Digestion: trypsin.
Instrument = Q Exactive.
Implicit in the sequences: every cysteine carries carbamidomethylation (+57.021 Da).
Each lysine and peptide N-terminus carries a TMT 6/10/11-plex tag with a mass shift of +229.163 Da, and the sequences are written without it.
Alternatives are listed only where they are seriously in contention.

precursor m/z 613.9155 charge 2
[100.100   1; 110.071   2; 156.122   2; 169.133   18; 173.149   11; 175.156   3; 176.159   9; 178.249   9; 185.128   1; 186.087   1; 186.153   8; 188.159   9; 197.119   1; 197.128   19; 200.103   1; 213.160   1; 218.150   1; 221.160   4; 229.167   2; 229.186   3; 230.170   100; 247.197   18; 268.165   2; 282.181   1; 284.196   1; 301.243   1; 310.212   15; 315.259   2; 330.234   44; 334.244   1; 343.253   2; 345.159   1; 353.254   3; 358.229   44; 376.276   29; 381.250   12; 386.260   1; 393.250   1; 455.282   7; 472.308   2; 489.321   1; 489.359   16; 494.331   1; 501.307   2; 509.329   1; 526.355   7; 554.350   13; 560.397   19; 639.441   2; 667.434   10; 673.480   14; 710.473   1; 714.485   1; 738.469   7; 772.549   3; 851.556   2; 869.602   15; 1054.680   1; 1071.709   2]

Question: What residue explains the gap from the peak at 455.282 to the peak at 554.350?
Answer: Difference 99.068, in line with valine (V) (residue mass 99.068).

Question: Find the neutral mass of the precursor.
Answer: (m/z − 1.00728) × 2 = 1225.816 Da.

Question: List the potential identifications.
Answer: QPVLAIK
Assignment confidence: very high, 99%

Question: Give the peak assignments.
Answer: 230.170: intact tag; 358.229: b1; 330.234: a1; 376.276: y1; 197.128: int(PV); 560.397: y3; 169.133: int(PV-28); 489.359: y2; 310.212: int(PVL); 869.602: y6; 673.480: y4; 554.350: b3; 381.250: int(PVLA); 667.434: b4; 526.355: a3; 455.282: b2; 738.469: b5; 772.549: y5; 639.441: a4; 851.556: b6; 185.128: int(LA); 284.196: int(VLA); 494.331: int(PVLAI); 213.160: int(VL); 710.473: a5

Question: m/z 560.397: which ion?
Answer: Identity of m/z 560.397: y3 - the last 3 residues (AIK), charge 1+.

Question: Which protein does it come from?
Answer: Replication protein A 70 kDa DNA-binding subunit (RPA1, P27694), residues 373 to 379.